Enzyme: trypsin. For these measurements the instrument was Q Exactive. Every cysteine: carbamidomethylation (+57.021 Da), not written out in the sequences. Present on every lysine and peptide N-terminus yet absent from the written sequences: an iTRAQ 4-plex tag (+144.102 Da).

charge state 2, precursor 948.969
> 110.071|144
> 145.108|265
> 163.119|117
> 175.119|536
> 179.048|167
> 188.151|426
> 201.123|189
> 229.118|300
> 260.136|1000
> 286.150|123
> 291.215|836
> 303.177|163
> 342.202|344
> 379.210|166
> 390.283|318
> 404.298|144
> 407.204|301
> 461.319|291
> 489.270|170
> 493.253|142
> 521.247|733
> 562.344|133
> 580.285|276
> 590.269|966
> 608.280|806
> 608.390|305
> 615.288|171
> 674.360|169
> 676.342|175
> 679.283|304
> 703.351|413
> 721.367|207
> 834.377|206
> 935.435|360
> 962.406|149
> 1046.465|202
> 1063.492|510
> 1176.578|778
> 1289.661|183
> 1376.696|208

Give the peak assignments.
m/z 175.119: y1
m/z 303.177: y2
m/z 674.360: y6
m/z 935.435: y8
m/z 1063.492: y9
m/z 1176.578: y10
m/z 1289.661: y11
m/z 1376.696: y12
m/z 260.136: b1
m/z 407.204: b2
m/z 521.247: b3
m/z 608.280: b4
m/z 721.367: b5
m/z 286.150: y2-NH3
m/z 1046.465: y9-NH3
m/z 580.285: y10-NH3^2+
m/z 590.269: b4-H2O
m/z 703.351: b5-H2O
m/z 379.210: a2
m/z 493.253: a3
m/z 201.123: internal SI
m/z 145.108: cleaved tag

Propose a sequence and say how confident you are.
DFNSIIQTCSGNIQR (high, 99%)

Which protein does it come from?
Syntaxin-12 (Stx12, Q9ER00), residues 21 to 35.